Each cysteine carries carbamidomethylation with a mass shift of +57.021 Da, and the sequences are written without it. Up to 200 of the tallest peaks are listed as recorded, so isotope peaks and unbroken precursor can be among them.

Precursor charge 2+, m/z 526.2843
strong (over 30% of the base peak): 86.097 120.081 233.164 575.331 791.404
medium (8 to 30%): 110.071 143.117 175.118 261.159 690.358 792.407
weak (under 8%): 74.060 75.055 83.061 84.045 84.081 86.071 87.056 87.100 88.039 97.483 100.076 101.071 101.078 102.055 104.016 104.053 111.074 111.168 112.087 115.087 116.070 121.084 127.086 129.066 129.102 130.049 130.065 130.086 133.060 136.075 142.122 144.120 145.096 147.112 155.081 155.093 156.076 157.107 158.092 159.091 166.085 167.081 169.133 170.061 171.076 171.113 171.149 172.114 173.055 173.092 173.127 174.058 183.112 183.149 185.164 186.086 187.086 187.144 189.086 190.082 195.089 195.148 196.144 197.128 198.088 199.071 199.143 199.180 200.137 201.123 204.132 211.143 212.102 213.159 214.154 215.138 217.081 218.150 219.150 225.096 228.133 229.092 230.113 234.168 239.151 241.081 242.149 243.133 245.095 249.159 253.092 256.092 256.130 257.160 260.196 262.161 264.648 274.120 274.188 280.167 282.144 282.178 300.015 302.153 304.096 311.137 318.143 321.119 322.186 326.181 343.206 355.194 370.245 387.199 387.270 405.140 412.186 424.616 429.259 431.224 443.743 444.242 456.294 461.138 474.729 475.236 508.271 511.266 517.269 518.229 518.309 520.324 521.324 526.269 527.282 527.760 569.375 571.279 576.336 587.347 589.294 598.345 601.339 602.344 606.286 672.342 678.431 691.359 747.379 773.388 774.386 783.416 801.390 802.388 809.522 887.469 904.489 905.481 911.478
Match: FLTDGMLVR (high)
Modifications: none; Chemical formula: C47H78N12O13S; Precursor mass error: +0.8 ppm; Intensity explained: 72%; Bond coverage: 8 of 8; Protein: Probable ATP-dependent RNA helicase DHX35 (Dhx35, A2ACQ1); Measured neutral mass: 1050.554 Da; Order not shown by the fragments: none
Fragment matches: 175.118 [y1], 274.188 [y2], 387.270 [y3], 518.309 [y4], 575.331 [y5], 690.358 [y6], 791.404 [y7], 904.489 [y8], 261.159 [b2], 157.107 [y1-H2O], 158.092 [y1-NH3], 257.160 [y2-NH3], 370.245 [y3-NH3], 672.342 [y6-H2O], 773.388 [y7-H2O], 387.199 [y7-H2O²⁺], 887.469 [y8-NH3], 443.743 [y8-H2O²⁺], 233.164 [a2], 173.055 [DG internal], 185.164 [LV-CO internal], 187.144 [LT-CO internal], 189.086 [TD-CO internal], 197.128 [LT-H2O internal], 199.071 [TD-H2O internal], 213.159 [LV internal], 215.138 [LT internal], 217.081 [TD internal], 302.153 [GML internal], 304.096 [DGM internal], 405.140 [TDGM internal], 74.060 [imm. T], 86.097 [imm. L/I], 88.039 [imm. D], 104.053 [imm. M], 112.087 [imm. R-NH3], 120.081 [imm. F], 87.100 [imm. L/I iso1], 121.084 [imm. F iso1], 234.168 [a2 iso1], 262.161 [b2 iso1], 444.242 [y8-H2O²⁺ iso1], 576.336 [y5 iso1], 691.359 [y6 iso1], 774.386 [y7-H2O iso1], 792.407 [y7 iso1]

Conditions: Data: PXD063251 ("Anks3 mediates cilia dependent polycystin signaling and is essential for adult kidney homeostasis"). Sampled organism(s): Mus musculus. Protease for the digest: trypsin. The peptides were measured on Q Exactive Plus.